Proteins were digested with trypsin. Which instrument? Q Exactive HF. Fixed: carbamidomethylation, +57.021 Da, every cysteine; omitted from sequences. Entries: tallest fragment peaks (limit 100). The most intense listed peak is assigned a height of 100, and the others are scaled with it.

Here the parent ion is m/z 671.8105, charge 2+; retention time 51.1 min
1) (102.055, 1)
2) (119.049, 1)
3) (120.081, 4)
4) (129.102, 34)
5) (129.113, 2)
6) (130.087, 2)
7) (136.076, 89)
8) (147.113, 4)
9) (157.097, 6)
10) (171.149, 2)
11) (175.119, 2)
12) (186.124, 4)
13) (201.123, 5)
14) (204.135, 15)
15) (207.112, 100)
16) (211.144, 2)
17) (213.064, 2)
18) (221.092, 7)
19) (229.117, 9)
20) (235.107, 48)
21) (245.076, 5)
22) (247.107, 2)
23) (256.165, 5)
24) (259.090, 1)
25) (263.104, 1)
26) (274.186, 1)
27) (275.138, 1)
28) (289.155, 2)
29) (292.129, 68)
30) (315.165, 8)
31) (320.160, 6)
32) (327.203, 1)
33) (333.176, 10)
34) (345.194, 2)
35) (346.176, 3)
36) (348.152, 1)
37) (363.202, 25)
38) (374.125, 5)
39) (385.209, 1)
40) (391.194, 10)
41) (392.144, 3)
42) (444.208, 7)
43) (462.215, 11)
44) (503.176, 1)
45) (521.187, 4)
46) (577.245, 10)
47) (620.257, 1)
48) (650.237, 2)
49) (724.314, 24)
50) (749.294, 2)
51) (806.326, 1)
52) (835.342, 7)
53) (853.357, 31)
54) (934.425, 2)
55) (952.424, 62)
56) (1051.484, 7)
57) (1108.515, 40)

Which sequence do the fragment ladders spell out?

Taking the precursor at m/z 671.8105 with its charge of 2+, we get a neutral mass of 1341.606 Da.

y series (read from the C-terminus; start 19.018, water plus a proton):
y1 147.113: +128.095 = K
y2 204.135: +57.022 = G
y3 333.176: +129.041 = E
y4 462.215: +129.039 = E
y5 577.245: +115.030 = D
y6 724.314: +147.069 = F
y7 853.357: +129.043 = E
y8 952.424: +99.067 = V
y9 1051.484: +99.060 = V
y10 1108.515: +57.031 = G
Remaining mass between the last y ion and MH+: 234.10 = maybe A + Y, or F + S, or H + P; order not shown

b ladder (N-terminus first), start = proton (1.007):
b2 235.107: +234.100 = maybe A + Y, or F + S, or H + P; order not shown
b3 292.129: +57.022 = G
b4 391.194: +99.065 = V

The steps fix <234.100>GVVEFDEEGK, where a mass stands for residues that they leave open.

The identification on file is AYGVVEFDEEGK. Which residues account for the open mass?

The gap of 234.100 is AY, calculated 234.100.
The peptide's calculated mass is 1341.609 Da.

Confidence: 99%
Matched peaks:
* 147.113 = y_1
* 204.135 = y_2
* 333.176 = y_3
* 462.215 = y_4
* 577.245 = y_5
* 724.314 = y_6
* 853.357 = y_7
* 952.424 = y_8
* 1051.484 = y_9
* 1108.515 = y_10
* 235.107 = b_2
* 292.129 = b_3
* 391.194 = b_4
* 129.102 = y_1-H2O
* 130.087 = y_1-NH3
* 186.124 = y_2-H2O
* 315.165 = y_3-H2O
* 444.208 = y_4-H2O
* 835.342 = y_7-H2O
* 207.112 = a_2
* 363.202 = a_4
* 157.097 = internal-GV
* 201.123 = internal-VE-CO
* 221.092 = internal-YG
* 229.117 = internal-VE
* 245.076 = internal-DE
* 256.165 = internal-GVV
* 259.090 = internal-EE
* 263.104 = internal-FD
* 320.160 = internal-YGV
* 385.209 = internal-GVVE
* 392.144 = internal-EFD
* 521.187 = internal-EFDE
* 102.055 = Imm-E
* 120.081 = Imm-F
* 136.076 = Imm-Y